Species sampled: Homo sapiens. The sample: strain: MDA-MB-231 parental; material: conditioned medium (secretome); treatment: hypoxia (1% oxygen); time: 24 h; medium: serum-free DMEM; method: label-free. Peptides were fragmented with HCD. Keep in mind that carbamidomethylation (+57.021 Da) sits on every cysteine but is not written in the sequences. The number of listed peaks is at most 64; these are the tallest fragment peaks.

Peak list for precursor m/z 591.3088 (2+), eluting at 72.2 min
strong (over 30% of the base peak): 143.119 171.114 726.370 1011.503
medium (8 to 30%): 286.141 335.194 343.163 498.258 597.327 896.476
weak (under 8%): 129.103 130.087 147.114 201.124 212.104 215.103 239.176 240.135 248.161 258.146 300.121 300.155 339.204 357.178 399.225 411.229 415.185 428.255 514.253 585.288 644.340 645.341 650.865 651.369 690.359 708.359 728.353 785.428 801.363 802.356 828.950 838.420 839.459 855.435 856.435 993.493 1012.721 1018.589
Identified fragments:
mz,ion
147.114,y1 +K
248.161,y2 +T
335.194,y3 +S
498.258,y4 +Y
597.327,y5 +V
726.370,y6 +E
839.459,y7 +I
896.476,y8 +G
1011.503,y9 +N[+0.9840]
171.114,b2 +VA
286.141,b3 +N[+0.9840]
343.163,b4 +G
585.288,b6 +IE
129.103,y1-18
130.087,y1-17
708.359,y6-18
411.229,y7-18^2
993.493,y9-18
143.119,a2
258.146,a3
300.155,internal GIE
357.178,internal AN[+0.9840]GI
399.225,internal GIEV
415.185,internal N[+0.9840]GIE
Possible peptides:
1. VAN[+0.9840]GIEVYSTK (very high, 99%)
Mods: deamidation on N3
Backbone bonds with an ion: 9 of 10
Protein: Inter-alpha-trypsin inhibitor heavy chain H3 (ITIH3, Q06033)
Protein positions: 39-49
Species: Homo sapiens
Neutral mass: 1180.603 Da
Residues whose order the peaks leave open: V1-A2